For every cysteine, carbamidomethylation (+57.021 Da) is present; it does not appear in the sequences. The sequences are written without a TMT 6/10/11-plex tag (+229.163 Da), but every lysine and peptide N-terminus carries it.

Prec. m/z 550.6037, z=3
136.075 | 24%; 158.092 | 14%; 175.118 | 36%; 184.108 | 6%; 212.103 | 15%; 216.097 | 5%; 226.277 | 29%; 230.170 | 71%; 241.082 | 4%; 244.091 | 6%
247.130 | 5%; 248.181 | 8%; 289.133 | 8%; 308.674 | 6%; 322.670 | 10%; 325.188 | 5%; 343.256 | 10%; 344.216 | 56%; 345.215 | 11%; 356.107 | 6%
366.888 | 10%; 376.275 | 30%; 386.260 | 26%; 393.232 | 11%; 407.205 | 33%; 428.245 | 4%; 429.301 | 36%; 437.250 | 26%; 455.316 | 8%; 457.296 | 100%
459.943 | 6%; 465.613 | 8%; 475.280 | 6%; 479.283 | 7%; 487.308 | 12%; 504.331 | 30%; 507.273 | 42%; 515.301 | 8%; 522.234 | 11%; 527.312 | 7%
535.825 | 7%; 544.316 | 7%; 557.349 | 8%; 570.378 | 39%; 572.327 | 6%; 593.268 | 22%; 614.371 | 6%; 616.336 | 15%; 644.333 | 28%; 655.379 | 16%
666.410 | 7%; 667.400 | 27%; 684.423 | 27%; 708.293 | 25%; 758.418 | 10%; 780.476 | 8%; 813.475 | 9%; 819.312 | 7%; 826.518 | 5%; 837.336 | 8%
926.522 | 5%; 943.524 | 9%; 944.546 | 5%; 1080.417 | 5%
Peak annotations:
| m/z | ion |
|---|---|
| 457.296 | b_2 |
| 230.170 | tag ion |
| 344.216 | b_1 |
| 570.378 | b_3 |
| 175.118 | y_1 |
| 429.301 | a_2 |
| 407.205 | y_3 |
| 684.423 | b_4 |
| 667.400 | b_4-NH3 |
| 708.293 | y_6 |
| 593.268 | y_5 |
| 158.092 | y_1-NH3 |
| 522.234 | y_4 |
| 813.475 | b_5 |
| 837.336 | y_7 |
| 289.133 | y_2-NH3 |
| 666.410 | b_4-H2O |
| 244.091 | internal NE |
| 1080.417 | y_9 |
| 216.097 | internal NE-CO |
Rank 1: NIINEEDADTMR - 99%
Modifications: only the fixed ones
Formula: C64[13C]4H113N18[15N]O26S
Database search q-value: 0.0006
Protein: Remodeling and spacing factor 1 (RSF1, Q96T23)
Residues: 139-150
Precursor neutral mass: 1648.789 Da

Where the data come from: The material is from Homo sapiens. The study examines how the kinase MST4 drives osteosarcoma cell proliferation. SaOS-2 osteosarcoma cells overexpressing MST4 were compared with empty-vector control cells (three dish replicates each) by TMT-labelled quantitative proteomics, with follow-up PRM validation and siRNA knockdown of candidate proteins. Experimental condition: strain: SaOS-2; material: osteosarcoma cells; tmt mix: MST4 overexpression and empty vector control, three replicates each. The digesting enzyme was trypsin. These are HCD spectra acquired on Orbitrap Fusion.